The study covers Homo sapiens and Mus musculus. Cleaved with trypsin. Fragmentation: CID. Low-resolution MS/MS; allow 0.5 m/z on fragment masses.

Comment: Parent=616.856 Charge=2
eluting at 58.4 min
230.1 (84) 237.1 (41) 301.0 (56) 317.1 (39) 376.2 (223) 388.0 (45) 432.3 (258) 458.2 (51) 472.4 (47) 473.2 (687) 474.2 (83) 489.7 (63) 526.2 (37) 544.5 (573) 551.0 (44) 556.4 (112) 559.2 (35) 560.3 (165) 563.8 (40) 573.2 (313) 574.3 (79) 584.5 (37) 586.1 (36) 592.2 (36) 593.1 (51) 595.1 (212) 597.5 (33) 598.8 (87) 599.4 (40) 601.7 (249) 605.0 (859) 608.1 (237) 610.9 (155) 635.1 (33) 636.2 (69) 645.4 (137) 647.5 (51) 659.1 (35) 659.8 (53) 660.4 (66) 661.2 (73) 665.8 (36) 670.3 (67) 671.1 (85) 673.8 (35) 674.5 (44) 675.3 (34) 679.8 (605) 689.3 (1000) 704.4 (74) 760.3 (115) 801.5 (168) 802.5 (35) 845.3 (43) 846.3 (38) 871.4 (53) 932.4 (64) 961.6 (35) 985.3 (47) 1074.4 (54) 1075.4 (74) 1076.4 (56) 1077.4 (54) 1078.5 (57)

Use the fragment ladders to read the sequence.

A neutral mass of 1231.697 Da follows from the precursor at m/z 616.856 with charge 2+.

With water plus a proton (19.018) as the starting point, the y ladder from the C-terminus reads:
y1 376.2: +357.2 = K(+229.16)
y2 473.2: +97.0 = P
y3 544.5: +71.3 = A
y5 845.3: +300.8 = possibly D + W (order not shown)
y6 932.4: +87.1 = S
Last y -> MH+ (whole peptide): 300.3 = A with the terminal +229.16

From the N-terminus, the b series, with one proton (1.007) as its origin:
b 574.3: +573.3 = an open gap
b 689.3: +115.0 = D
b 760.3: +71.0 = A
Spacing between the final b ion and MH+ minus water: 454.4 = possibly K(+229.16) + P (order not shown)

Between the cleavages of b 574.3 and y 845.3, by the precursor mass: 185.9 = W

The matched peptide reads [TMT6plex]-ASWDAPK[TMT6plex] and has a calculated mass of 1231.697 Da.

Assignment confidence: secure
Assigned peaks:
376.2 y1
473.2 y2
474.2 y2+i
544.5 y3
556.4 b3-H2O
574.3 b3
608.1 p-H2O(2+)
689.3 b4
760.3 b5
845.3 y5
932.4 y6